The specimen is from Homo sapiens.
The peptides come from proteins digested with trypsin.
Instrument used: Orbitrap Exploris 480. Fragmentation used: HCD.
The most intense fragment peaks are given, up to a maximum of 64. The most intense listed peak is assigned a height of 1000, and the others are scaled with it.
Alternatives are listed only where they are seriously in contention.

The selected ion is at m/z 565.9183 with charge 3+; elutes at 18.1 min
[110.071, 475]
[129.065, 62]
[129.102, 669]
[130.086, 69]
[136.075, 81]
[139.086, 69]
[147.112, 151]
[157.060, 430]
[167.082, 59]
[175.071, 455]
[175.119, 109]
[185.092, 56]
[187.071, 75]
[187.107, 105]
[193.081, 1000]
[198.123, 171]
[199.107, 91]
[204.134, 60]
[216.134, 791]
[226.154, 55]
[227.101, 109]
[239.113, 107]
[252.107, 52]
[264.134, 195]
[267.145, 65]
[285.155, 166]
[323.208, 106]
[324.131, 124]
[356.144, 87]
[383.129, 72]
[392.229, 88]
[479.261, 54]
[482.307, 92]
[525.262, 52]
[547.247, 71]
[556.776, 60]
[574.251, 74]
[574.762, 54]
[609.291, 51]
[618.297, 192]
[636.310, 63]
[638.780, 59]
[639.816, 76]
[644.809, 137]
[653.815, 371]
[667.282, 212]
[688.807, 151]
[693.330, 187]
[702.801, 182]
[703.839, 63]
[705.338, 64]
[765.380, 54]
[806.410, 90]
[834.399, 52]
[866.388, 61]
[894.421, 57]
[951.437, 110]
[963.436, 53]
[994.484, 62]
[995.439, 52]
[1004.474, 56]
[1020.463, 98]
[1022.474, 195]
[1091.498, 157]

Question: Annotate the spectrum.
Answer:
- 193.081: y2
- 216.134: b2
- 383.129: b3
- 705.338: b6
- 574.251: b10 2+
- 638.780: b11 2+
- 667.282: b12 2+
- 702.801: b13 2+
- 175.071: y2-H2O
- 198.123: b2-H2O
- 199.107: b2-NH3
- 285.155: b3-H3PO4
- 479.261: b5-H3PO4
- 525.262: b10-H3PO4 2+
- 618.297: b12-H3PO4 2+
- 653.815: b13-H3PO4 2+
- 129.065: internal GA
- 167.082: internal SP-H2O
- 185.092: internal SP
- 187.071: internal EG
- 187.107: internal VS
- 226.154: internal PK
- 227.101: internal PE
- 323.208: internal PPK
- 356.144: internal PEE

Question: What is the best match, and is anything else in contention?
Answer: SKS(ph)PPKSPEEEGAVSS
Match confidence: fairly confident, 90%

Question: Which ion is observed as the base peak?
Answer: The annotation at m/z 193.081 is y2, which stands for the last 2 residues (SS), charge 1+.

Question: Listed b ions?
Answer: b2, b3, b6, b10, b11, b12 and b13.

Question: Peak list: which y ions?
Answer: y2.

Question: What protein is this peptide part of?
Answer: Serine/arginine-rich splicing factor 2 (SRSF2, Q01130), residues 206 to 221.